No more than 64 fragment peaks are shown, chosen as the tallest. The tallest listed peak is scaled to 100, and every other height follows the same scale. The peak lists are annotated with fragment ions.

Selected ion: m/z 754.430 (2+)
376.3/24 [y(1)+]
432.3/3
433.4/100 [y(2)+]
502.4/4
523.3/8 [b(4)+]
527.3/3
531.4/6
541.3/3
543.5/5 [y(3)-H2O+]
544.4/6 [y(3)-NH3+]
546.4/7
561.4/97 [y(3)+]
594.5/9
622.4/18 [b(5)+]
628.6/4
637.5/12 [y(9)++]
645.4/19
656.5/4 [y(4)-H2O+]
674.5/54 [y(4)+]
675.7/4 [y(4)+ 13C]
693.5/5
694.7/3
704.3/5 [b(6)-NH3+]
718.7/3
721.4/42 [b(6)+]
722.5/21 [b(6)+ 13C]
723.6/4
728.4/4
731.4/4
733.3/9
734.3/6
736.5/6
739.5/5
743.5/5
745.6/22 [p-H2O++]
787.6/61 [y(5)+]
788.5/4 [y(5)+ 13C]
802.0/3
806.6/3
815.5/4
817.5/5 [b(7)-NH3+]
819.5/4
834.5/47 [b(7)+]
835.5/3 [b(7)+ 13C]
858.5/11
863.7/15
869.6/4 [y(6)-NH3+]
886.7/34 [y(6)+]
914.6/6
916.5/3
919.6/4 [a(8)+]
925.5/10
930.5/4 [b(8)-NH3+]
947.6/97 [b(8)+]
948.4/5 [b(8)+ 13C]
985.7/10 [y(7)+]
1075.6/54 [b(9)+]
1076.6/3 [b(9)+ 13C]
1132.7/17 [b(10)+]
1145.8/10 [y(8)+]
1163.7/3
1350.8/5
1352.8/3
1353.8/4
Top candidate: AYQC(cam)VVLLQGK(tmt) [99%]
Modifications: carbamidomethylation on C4 and a TMT 6/10/11-plex tag on K11 | Elemental formula: C65[13C]4H115N16[15N]O18S | Calculated monoisotopic mass: 1506.8431 Da | Intensity explained: 81% | Protein match: Arginine--tRNA ligase, cytoplasmic (RARS1, P54136) | Residues: 290-300 | Organism: Homo sapiens | Observed mass: 1506.845 Da

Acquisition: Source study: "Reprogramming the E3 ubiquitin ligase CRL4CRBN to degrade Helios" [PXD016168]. Sample organism: Homo sapiens. Sample details: run type: fraction series; strain: Jurkat; material: cells; health: T-cell acute lymphoblastic leukemia cell line; time: 4 hours; tmt channels: vehicle (DMSO) x3, ALV1 1 µM, ALV2 1 µM; fraction: 21. Protease for the digest: trypsin. Mass spectrometer Orbitrap Fusion Lumos, fragmentation CID. Expect fragment mass errors of up to 0.5 m/z.